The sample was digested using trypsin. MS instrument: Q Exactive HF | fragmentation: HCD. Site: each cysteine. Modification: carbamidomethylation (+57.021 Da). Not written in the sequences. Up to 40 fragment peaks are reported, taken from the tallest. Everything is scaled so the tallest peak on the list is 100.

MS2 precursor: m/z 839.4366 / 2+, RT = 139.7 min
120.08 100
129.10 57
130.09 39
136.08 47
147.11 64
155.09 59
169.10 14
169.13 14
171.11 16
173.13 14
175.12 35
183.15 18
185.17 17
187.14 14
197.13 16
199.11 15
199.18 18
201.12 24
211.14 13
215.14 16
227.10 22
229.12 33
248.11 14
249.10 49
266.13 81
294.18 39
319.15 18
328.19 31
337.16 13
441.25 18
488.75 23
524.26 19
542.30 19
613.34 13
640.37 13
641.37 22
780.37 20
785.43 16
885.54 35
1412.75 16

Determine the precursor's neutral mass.
The neutral mass is 1676.859 Da, from (m/z − 1.00728) × 2.

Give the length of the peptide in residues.
16 residues long.

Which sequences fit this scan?
HQAGSDALLTAATFFK (near certain)

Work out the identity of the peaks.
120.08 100 imm. F
129.10 57 y1-H2O
130.09 39 y1-NH3
136.08 47 ?
147.11 64 y1
155.09 59 ?
169.10 14 ?
169.13 14 ?
171.11 16 ?
173.13 14 ?
175.12 35 ?
183.15 18 ?
185.17 17 ?
187.14 14 int(LT-CO)
197.13 16 int(LT-H2O)
199.11 15 ?
199.18 18 ?
201.12 24 ?
211.14 13 ?
215.14 16 int(LT)
227.10 22 ?
229.12 33 ?
248.11 14 b2-H2O
249.10 49 b2-NH3
266.13 81 b2
294.18 39 y2
319.15 18 b3-H2O
328.19 31 ?
337.16 13 b3
441.25 18 y3
488.75 23 b10-H2O^2
524.26 19 b11-H2O^2
542.30 19 y4
613.34 13 y5
640.37 13 ?
641.37 22 ?
780.37 20 b8
785.43 16 y7
885.54 35 ?
1412.75 16 y14

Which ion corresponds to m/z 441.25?
The annotation at m/z 441.25 is y3, which stands for the last 3 residues (FFK), charge 1+.

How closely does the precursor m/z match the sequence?
The m/z calculates to 839.4334, so the error is +3.8 ppm.

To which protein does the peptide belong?
CCR4-NOT transcription complex subunit 7 (ccf-1, Q17345, Caenorhabditis elegans), residues 240 to 255.

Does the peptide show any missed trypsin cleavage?
No.